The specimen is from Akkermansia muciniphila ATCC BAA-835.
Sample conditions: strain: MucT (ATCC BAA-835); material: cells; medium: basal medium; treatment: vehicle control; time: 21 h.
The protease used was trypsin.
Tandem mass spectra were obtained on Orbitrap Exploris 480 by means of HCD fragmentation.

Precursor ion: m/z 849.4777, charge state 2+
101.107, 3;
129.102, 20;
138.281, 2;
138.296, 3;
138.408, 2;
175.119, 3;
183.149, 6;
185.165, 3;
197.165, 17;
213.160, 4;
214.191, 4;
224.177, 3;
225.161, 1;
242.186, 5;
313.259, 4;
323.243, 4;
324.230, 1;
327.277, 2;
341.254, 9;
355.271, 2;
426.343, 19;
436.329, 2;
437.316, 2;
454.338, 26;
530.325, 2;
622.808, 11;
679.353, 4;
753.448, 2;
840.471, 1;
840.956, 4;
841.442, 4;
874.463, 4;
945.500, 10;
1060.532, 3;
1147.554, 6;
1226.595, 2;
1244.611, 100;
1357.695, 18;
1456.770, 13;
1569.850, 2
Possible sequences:
* KIVLPSDASQEELLR, 99%
PTMs: none
Elemental formula: C74H128N20O25
Calculated monoisotopic mass: 1696.9359 Da
Precursor mass error: +2.9 ppm
Intensity explained: 83%
Bonds covered: 10 of 14
Species: Akkermansia muciniphila
Neutral mass: 1696.941 Da
Peaks accounted for: 101.107 is a1+, 175.119 is y1+, 185.165 is int IV-CO, 213.160 is int IV, 214.191 is a2+, 224.177 is b2-H2O+, 225.161 is b2-NH3+, 242.186 is b2+, 313.259 is a3+, 323.243 is b3-H2O+, 324.230 is b3-NH3+, 341.254 is b3+, 426.343 is a4+, 436.329 is b4-H2O+, 437.316 is b4-NH3+, 454.338 is b4+, 530.325 is y4+, 622.808 is y11++, 679.353 is y12++, 753.448 is b7+, 840.471 is parent-H2O++, 840.956 is parent-NH3++, 874.463 is y7+, 945.500 is y8+, 1060.532 is y9+, 1147.554 is y10+, 1226.595 is y11-H2O+, 1244.611 is y11+, 1357.695 is y12+, 1456.770 is y13+, 1569.850 is y14+